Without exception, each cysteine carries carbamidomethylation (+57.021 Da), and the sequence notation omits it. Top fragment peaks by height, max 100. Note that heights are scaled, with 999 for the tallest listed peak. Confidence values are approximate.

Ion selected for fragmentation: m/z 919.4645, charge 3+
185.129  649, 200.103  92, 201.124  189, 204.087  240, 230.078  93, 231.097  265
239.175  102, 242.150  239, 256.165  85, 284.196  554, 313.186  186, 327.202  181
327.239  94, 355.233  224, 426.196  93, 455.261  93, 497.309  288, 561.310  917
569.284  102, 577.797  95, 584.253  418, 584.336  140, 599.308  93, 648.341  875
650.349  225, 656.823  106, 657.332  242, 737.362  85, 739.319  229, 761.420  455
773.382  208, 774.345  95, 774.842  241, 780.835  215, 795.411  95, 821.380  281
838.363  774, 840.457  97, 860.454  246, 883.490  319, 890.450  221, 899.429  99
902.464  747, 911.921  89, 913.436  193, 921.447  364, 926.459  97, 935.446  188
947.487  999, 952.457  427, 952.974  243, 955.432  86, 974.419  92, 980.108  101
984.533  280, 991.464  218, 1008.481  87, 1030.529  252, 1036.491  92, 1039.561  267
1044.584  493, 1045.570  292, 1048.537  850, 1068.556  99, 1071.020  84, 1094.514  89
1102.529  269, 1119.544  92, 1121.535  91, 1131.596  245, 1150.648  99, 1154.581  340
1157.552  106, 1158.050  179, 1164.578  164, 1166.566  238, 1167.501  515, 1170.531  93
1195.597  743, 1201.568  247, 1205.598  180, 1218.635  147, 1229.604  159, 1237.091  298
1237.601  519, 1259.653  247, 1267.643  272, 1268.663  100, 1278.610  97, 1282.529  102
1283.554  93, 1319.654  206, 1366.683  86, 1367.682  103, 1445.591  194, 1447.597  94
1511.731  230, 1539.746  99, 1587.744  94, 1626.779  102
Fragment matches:
mz,ion
185.129,b2
242.150,internal-AVA
284.196,b3
313.186,internal-AVAA
327.239,a4
355.233,b4
497.309,y5-CH4SO
561.310,y5
584.336,y6-CH4SO
648.341,y6
650.349,b7-H2O
737.362,b14-NH3 2+
761.420,y7
883.490,y9-CH4SO
890.450,y8
947.487,y9
984.533,y10-CH4SO
991.464,b9
1030.529,y10-H2O
1036.491,y19-NH3 2+
1048.537,y10
1102.529,b10-NH3
1119.544,b10
1131.596,y11-CH4SO
1157.552,y21-NH3 2+
1158.050,y21-NH3 2+ isotope
1166.566,b23-H2O 2+
1195.597,y11
1201.568,y22 2+
1218.635,b11
1237.091,y23 2+
1237.601,y23 2+ isotope
1259.653,y13-CH4SO
1319.654,b12
Peptide call: IAVAAQNCYKVTNGAFTGEISPGM[Oxidation]IK 99%
Monoisotopic mass: 2755.3673 Da
Bond coverage: 14 of 25
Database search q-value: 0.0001
Protein's organism: Homo sapiens
Precursor neutral mass: 2755.372 Da

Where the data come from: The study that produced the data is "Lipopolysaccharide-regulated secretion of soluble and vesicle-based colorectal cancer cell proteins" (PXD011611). The biological source of the sample is Homo sapiens. Recorded for this sample: health: colorectal cancer. The peptides come from proteins digested with trypsin. These are HCD spectra acquired on Q Exactive.